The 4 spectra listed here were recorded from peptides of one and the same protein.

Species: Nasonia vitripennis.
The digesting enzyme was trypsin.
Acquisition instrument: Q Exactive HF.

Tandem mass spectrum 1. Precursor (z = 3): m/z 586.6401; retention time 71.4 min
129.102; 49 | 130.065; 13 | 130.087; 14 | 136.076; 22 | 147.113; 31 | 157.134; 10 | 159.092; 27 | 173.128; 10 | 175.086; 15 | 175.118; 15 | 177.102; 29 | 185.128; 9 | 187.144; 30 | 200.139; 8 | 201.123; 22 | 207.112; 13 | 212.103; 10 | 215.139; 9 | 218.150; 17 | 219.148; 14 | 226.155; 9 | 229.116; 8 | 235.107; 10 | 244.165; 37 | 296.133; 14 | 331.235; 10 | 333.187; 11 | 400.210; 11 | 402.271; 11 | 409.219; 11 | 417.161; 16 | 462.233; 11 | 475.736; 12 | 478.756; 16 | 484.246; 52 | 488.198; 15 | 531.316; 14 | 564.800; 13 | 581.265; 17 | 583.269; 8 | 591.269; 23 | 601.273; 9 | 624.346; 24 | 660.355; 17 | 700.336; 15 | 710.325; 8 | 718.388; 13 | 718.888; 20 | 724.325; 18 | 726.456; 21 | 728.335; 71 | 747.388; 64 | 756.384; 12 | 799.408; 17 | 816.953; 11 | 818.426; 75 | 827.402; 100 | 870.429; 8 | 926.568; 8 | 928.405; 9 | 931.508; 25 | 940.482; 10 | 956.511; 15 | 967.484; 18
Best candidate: TGHIGDFVIASEEAIAK [99%]
Fragment ions: 147.113 y1, 218.150 y2, 331.235 y3, 402.271 y4, 531.316 y5, 660.355 y6, 747.388 y7, 818.426 y8, 931.508 y9, 296.133 b3, 409.219 b4, 581.265 b6, 728.335 b7, 827.402 b8, 940.482 b9, 129.102 y1-H2O, 130.087 y1-NH3, 200.139 y2-H2O, 201.123 y2-NH3, 710.325 b7-H2O, 700.336 a7, 799.408 a8, 157.134 internal IA-CO, 185.128 internal IA, 417.161 internal ASEE

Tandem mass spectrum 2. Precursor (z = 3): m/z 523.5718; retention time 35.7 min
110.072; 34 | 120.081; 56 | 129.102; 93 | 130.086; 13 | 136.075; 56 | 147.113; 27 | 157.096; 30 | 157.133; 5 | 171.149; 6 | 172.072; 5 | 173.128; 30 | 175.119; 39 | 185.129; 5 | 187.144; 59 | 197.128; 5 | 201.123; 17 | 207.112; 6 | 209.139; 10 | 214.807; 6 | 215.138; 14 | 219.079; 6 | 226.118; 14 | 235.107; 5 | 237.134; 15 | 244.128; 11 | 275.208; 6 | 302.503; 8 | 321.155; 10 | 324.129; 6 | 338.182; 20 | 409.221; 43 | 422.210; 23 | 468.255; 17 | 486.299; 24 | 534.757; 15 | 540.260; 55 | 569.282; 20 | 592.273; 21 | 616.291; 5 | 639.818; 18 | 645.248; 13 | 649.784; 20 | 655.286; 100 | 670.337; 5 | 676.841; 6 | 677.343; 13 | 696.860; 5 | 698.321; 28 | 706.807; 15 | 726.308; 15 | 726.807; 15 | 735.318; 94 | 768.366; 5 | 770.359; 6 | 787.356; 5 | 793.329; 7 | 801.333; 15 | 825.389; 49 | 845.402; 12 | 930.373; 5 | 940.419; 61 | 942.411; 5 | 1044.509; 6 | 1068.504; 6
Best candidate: VGNDDKDGIDMAYR [99%]
Fragment ions: 175.119 y1, 338.182 y2, 409.221 y3, 540.260 y4, 655.286 y5, 768.366 y6, 825.389 y7, 940.419 y8, 1068.504 y9, 534.757 y9 2+, 592.273 y10 2+, 649.784 y11 2+, 706.807 y12 2+, 735.318 y13 2+, 157.096 b2, 801.333 b8, 321.155 y2-NH3, 726.807 y13-NH3 2+, 726.308 b7-H2O, 129.102 a2, 172.072 internal GN, 207.112 internal AY-CO, 235.107 internal AY, 244.128 internal DK, 136.075 Imm-Y

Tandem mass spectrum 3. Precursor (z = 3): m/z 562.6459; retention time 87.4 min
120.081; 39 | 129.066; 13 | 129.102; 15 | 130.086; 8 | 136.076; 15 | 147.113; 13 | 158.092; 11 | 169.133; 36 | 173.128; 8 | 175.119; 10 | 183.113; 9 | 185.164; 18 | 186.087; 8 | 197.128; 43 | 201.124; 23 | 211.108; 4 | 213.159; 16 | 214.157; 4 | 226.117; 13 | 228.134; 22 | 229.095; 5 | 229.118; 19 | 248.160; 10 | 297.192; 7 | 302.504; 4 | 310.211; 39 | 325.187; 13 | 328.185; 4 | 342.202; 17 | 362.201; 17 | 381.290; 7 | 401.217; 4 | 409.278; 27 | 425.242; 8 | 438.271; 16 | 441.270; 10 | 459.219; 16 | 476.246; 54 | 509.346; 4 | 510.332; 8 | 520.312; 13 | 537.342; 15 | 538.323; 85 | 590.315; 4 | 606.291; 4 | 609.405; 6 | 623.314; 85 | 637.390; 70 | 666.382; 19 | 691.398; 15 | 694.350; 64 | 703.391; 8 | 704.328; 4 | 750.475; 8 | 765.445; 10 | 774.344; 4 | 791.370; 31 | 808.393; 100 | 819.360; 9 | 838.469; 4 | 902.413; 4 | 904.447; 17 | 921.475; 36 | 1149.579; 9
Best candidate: GAPVLVEVLNAFNNTK [99%]
Fragment ions: 147.113 y1, 248.160 y2, 362.201 y3, 476.246 y4, 623.314 y5, 694.350 y6, 808.393 y7, 921.475 y8, 1149.579 y10, 129.066 b2, 226.117 b3, 325.187 b4, 438.271 b5, 537.342 b6, 666.382 b7, 765.445 b8, 129.102 y1-H2O, 130.086 y1-NH3, 459.219 y4-NH3, 606.291 y5-NH3, 791.370 y7-NH3, 904.447 y8-NH3, 297.192 a4, 509.346 a6, 158.092 internal NA-CO, 169.133 internal PV-CO, 185.164 internal VL-CO, 186.087 internal NA, 197.128 internal PV, 201.124 internal VE-CO, 211.108 internal VE-H2O, 213.159 internal VL, 228.134 internal LN, 229.095 internal NN, 229.118 internal VE, 310.211 internal PVL, 328.185 internal VEV, 342.202 internal LVE, 409.278 internal PVLV, 441.270 internal VLVE, 538.323 internal PVLVE, 637.390 internal PVLVEV, 120.081 Imm-F

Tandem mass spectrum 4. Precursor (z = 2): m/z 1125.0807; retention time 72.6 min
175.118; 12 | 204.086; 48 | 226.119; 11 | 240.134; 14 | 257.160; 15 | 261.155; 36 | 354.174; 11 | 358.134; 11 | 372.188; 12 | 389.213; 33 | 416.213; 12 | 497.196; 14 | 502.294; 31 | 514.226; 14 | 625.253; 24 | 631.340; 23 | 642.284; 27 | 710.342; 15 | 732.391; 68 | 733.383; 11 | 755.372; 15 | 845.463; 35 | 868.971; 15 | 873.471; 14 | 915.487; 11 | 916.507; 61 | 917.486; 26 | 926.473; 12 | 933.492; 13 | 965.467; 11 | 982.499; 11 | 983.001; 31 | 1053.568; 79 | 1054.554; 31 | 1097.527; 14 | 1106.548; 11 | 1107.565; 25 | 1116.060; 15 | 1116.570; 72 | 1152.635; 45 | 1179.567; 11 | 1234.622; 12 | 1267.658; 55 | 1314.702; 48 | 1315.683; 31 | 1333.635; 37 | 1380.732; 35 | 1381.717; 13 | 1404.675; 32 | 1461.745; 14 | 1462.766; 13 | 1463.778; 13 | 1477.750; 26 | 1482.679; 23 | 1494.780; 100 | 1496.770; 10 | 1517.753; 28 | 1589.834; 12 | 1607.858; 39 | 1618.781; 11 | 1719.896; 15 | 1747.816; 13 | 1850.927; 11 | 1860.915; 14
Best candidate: AGGVNDQINLDVHAITELQNK [99%]
Fragment ions: 261.155 y2, 389.213 y3, 502.294 y4, 631.340 y5, 732.391 y6, 845.463 y7, 916.507 y8, 1053.568 y9, 1152.635 y10, 1267.658 y11, 1380.732 y12, 1494.780 y13, 1607.858 y14, 1850.927 y16, 983.001 y17 2+, 514.226 b6, 642.284 b7, 755.372 b8, 982.499 b10, 1097.527 b11, 1333.635 b13, 1404.675 b14, 1517.753 b15, 1860.915 b18, 372.188 y3-NH3, 1477.750 y13-NH3, 1589.834 y14-H2O, 917.486 y16-NH3 2+, 497.196 b6-NH3, 625.253 b7-NH3, 965.467 b10-NH3, 1179.567 b12-NH3, 1116.060 precursor-H2O 2+, 1116.570 precursor-NH3 2+, 358.134 internal NDQ

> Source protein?
Alanine--tRNA ligase (A0A7M7QGL2).

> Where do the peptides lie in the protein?
VGNDDKDGIDMAYR (282-295), AGGVNDQINLDVHAITELQNK (455-475), TGHIGDFVIASEEAIAK (732-748), GAPVLVEVLNAFNNTK (857-872).

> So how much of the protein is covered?
They account for 68 of the protein's 1180 residues (6%).